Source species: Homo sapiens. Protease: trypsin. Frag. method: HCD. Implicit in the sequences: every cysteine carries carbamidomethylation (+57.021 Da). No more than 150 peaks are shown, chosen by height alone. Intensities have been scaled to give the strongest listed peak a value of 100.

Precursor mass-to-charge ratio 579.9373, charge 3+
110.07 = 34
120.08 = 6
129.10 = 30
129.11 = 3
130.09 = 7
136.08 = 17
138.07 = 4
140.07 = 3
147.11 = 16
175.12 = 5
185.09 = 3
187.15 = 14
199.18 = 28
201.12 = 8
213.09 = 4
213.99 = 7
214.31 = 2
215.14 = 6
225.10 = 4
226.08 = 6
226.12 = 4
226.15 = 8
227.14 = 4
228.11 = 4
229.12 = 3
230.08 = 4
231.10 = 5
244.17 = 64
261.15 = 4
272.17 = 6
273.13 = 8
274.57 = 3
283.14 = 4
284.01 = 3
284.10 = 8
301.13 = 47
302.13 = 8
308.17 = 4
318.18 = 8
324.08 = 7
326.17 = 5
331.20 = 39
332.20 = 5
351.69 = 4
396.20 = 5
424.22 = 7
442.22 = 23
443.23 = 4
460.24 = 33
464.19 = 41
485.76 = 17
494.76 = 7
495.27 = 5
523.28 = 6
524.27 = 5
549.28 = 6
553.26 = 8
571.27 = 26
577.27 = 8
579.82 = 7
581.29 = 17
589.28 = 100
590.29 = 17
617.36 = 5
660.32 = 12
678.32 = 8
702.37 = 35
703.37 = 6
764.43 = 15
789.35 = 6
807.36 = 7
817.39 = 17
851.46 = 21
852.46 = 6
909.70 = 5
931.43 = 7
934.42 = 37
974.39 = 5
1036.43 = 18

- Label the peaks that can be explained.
  110.07 [imm(H)] | 129.10 [y1-H2O+] | 130.09 [y1-NH3+] | 136.08 [imm(Y)] | 147.11 [y1+] | 185.09 [internal-SP] | 187.15 [internal-LT-CO] | 201.12 [internal-DL-CO] | 213.09 [internal-TE-H2O] | 215.14 [internal-LT] | 226.15 [y2-H2O+] | 227.14 [y2-NH3+] | 229.12 [internal-DL] | 230.08 [internal-ND] | 231.10 [internal-TE] | 244.17 [y2+] | 273.13 [a2+] | 301.13 [b2+] | 302.13 [b2+ isotope] | 331.20 [y3+] | 332.20 [y3+ isotope] | 351.69 [y6++] | 442.22 [y4-H2O+] | 443.23 [y4-H2O+ isotope] | 460.24 [y4+] | 464.19 [b3+] | 571.27 [y5-H2O+] | 577.27 [b4+] | 589.28 [y5+] | 590.29 [y5+ isotope] | 660.32 [b5-H2O+] | 678.32 [b5+] | 702.37 [y6+] | 703.37 [y6+ isotope] | 789.35 [b6-H2O+] | 807.36 [b6+] | 817.39 [y7+] | 931.43 [y8+] | 1036.43 [b8+]

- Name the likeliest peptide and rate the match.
  YHYLTENDLEESPK (confident)

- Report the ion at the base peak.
  The peak at m/z 589.28 is the ion y5+, which here means the last 5 residues (EESPK), charge 1+.

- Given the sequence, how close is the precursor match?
  We calculate m/z 579.9371, so the error is +0.4 ppm.

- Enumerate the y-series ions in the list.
  y1, y2, y3, y4, y5, y6, y7 and y8.